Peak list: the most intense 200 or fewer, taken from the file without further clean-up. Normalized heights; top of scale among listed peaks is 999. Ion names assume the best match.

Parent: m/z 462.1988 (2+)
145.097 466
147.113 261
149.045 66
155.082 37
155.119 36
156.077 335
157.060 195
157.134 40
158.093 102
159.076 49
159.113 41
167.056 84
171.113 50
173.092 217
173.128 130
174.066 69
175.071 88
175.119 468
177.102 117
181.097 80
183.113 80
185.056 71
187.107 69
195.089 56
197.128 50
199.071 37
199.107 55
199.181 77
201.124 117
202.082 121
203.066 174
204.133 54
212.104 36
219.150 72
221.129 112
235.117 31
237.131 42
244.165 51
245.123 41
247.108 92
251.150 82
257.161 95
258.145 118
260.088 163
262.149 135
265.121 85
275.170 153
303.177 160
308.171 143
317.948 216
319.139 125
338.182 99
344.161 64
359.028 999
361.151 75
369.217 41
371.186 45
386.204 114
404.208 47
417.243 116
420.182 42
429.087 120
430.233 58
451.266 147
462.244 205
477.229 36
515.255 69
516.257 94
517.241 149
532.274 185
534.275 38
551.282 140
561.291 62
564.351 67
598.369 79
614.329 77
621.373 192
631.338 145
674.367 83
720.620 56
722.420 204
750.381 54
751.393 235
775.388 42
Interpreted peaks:
156.08: y1
319.14: y2
420.18: y3
517.24: y4
203.07: b2
260.09: b3
185.06: b2-H2O
175.07: a2
Sequence: SDGFPTYH (prob. 0.85)
PTMs: none; Elemental formula: C42H54N10O14; Error: +1.0 ppm; Backbone bonds with an ion: 6 of 7; Source protein: Nondiscriminating glutamyl-tRNA synthetase EARS2, mitochondrial (EARS2, Q5JPH6); Protein positions: 222-229; Species: Homo sapiens; Observed mass: 922.383 Da; Peptide ends: one end was not made by the enzyme; Residues whose order the peaks leave open: S1-D2

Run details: The biological source of the sample is Homo sapiens. Enzyme: trypsin. For these measurements the instrument was Q Exactive HF. Fragments with a clear isotope pattern were recalculated as singly charged ions.